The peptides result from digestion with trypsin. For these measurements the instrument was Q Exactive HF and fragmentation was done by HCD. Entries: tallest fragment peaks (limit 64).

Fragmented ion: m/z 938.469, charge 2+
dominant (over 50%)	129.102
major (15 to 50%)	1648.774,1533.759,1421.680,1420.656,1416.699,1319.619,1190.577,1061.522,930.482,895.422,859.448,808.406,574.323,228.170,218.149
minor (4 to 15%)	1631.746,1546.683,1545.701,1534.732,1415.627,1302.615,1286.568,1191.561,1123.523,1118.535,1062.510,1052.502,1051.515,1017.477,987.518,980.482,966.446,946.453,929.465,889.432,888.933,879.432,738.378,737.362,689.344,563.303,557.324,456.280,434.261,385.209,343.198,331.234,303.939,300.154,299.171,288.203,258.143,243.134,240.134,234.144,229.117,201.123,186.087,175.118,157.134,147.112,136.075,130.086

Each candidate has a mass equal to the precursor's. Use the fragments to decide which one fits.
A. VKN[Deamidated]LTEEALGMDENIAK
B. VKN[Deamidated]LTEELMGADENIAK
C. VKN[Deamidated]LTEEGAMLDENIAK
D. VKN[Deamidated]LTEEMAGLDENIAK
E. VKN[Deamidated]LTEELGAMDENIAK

VKN[Deamidated]LTEEMAGLDENIAK, listed as D.

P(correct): 98%
Assignments: y1-H2O = 129.102; y1-NH3 = 130.086; y1 = 147.112; y2-NH3 = 201.123; y2 = 218.149; b2 = 228.170; internal-N[Deamidated]L = 229.117; internal-NIA = 299.171; y3 = 331.234; b3 = 343.198; b4 = 456.280; b5 = 557.324; y5 = 574.323; y6 = 689.344; y8 = 859.448; y16²⁺ = 888.933; y16²⁺ iso1 = 889.432; precursor-H2O²⁺ = 929.465; y9 = 930.482; b8 = 946.453; b9 = 1017.477; y10 = 1061.522; y11 = 1190.577; b12 = 1302.615; y12 = 1319.619; y13 = 1420.656; y14 = 1533.759; b14 = 1545.701; y15-NH3 = 1631.746; y15 = 1648.774